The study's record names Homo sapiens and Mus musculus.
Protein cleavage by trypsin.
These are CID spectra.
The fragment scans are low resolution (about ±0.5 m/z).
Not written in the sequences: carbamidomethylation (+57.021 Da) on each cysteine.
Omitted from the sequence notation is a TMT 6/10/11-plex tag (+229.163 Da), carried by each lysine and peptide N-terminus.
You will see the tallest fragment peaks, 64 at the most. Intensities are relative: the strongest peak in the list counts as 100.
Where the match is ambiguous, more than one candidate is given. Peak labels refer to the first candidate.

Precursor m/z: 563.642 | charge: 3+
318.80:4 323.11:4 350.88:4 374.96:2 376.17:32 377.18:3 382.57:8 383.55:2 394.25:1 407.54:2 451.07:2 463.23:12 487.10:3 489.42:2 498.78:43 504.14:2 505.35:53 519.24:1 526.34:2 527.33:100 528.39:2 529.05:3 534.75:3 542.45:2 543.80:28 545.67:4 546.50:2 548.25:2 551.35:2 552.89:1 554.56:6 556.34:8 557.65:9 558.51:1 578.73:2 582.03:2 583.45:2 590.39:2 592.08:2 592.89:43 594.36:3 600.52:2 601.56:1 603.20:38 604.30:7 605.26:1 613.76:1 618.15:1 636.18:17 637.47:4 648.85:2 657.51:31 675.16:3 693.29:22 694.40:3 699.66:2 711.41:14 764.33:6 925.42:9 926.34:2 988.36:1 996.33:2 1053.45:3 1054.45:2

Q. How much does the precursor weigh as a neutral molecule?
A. 1687.904 Da, where the mass equals 3 times (m/z − 1.00728).

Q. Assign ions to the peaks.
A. 318.80 = y3++; 376.17 = y1; 377.18 = y1 M+1; 382.57 = y5++; 463.23 = b6++; 498.78 = b7++; 505.35 = y2; 527.33 = b8++; 534.75 = y8-H2O++; 543.80 = y8++; 557.65 = p-H2O+++; 592.89 = b9++; 603.20 = b3; 604.30 = b3 M+1; 636.18 = y3; 657.51 = b10++; 693.29 = y4; 694.40 = y4 M+1; 764.33 = y5; 925.42 = b6; 926.34 = b6 M+1; 1053.45 = b8; 1054.45 = b8 M+1

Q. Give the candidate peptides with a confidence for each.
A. ELMPPQAGMEK
Confidence: 0.99

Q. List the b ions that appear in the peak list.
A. b3, b6, b7, b8, b9 and b10.

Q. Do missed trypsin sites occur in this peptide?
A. No, none.

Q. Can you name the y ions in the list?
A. y1, y2, y3, y4, y5 and y8.

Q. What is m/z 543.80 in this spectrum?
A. m/z 543.80 is identified as y8++, representing the last 8 residues (PPQAGMEK), charge 2+.